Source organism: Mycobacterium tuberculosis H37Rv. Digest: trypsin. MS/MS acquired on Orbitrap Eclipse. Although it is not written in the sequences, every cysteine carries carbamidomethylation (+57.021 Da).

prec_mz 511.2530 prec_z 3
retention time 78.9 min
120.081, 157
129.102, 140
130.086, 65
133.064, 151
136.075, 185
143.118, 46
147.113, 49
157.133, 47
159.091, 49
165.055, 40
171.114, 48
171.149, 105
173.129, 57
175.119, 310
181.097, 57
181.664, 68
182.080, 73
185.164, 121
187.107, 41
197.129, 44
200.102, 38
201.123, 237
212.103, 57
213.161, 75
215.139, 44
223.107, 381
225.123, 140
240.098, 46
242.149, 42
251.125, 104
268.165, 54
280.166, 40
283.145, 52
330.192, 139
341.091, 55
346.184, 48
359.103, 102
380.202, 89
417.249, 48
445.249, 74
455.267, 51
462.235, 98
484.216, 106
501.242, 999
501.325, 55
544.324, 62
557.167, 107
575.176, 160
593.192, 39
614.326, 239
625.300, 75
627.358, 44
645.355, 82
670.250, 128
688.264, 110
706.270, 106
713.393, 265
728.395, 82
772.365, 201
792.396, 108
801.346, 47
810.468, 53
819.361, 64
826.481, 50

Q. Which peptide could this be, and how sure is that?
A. ESCDTLIVIPNDR
Match probability: 0.99

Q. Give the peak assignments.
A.
175.119: y1
501.242: y4
251.125: y4^2
614.326: y5
713.393: y6
826.481: y7
593.192: b5
706.270: b6
819.361: b7
484.216: y4-NH3
359.103: b3-H2O
575.176: b5-H2O
688.264: b6-H2O
801.346: b7-H2O